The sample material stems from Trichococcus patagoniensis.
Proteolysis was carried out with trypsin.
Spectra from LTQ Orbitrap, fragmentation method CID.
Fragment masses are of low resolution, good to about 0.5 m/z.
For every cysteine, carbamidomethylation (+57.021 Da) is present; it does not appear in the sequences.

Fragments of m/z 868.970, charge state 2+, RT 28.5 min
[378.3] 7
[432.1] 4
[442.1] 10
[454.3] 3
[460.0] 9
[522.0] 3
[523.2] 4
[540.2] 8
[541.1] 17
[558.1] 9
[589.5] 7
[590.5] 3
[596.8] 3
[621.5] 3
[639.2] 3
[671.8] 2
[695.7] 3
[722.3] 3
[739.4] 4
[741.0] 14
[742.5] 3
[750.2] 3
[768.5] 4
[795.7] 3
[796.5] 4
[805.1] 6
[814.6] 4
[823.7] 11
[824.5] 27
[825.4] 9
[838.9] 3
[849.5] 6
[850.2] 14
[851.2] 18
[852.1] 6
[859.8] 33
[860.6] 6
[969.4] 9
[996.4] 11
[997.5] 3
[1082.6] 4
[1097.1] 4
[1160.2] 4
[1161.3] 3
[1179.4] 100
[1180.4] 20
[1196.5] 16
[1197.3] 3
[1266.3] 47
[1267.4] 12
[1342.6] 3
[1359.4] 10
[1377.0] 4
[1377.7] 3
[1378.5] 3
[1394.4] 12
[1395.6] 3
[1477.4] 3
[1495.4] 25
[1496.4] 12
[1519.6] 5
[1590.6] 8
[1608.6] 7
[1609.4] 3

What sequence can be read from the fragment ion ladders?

Neutral mass 1735.925 Da (precursor m/z 868.970, 2+).

Here is the y series, read from the C-terminus and starting from water plus a proton (19.018):
y 741.0: +722.0 = a gap that this step does not resolve
y 969.4: +228.4 = perhaps D + L/I, or E + V, or M + P, or N + N (order unknown)
y 1179.4: +210.0 = perhaps L/I + P (order unknown)
y 1266.3: +86.9 = S
y 1394.4: +128.1 = K/Q
y 1495.4: +101.0 = T
y 1608.6: +113.2 = L/I
Remaining mass between the last y ion and MH+: 128.3 = K/Q

b fragments, read from the N-terminus, starting with one proton (1.007):
b 558.1: +557.1 = a gap that this step does not resolve
b 996.4: +438.3 = a gap that this step does not resolve
b 1196.5: +200.1 = perhaps A + E, or L/I + S, or T + V (order unknown)
b 1359.4: +162.9 = Y
b 1519.6: +160.2 = C(+57.02)
b 1590.6: +71.0 = A
Subtracting water and the last b ion from MH+: 128.3 = K/Q

The steps fix (K/Q)LT(K/Q)S<gap 210.0><gap 228.4><gap 200.1>YCA(K/Q), where a mass stands for residues that they leave open. Read L as L or I.

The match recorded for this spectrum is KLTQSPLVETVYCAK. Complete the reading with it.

PL accounts for the 210.0 gap (calc. 210.137).
VE accounts for the 228.4 gap (calc. 228.111).
TV accounts for the 200.1 gap (calc. 200.116).
Peptide mass: 1735.918 Da (calculated).

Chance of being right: 0.99
Explained peaks: b5-H2O (540.2); y4 or b5-NH3 (541.1); b5 (558.1); y6 (741.0); b7-H2O (750.2); b8-H2O (849.5); b8-NH3 (850.2); p-H2O++ (859.8); y8 (969.4); b9 (996.4); b9 M+1 (997.5); y10 (1179.4); y10 M+1 (1180.4); b11 (1196.5); b11 M+1 (1197.3); y11 (1266.3); y11 M+1 (1267.4); b12-NH3 (1342.6); b12 (1359.4); y12 (1394.4); y12 M+1 (1395.6); y13-H2O (1477.4); y13 (1495.4); y13 M+1 (1496.4); b13 (1519.6); b14 (1590.6); y14 (1608.6); y14 M+1 (1609.4)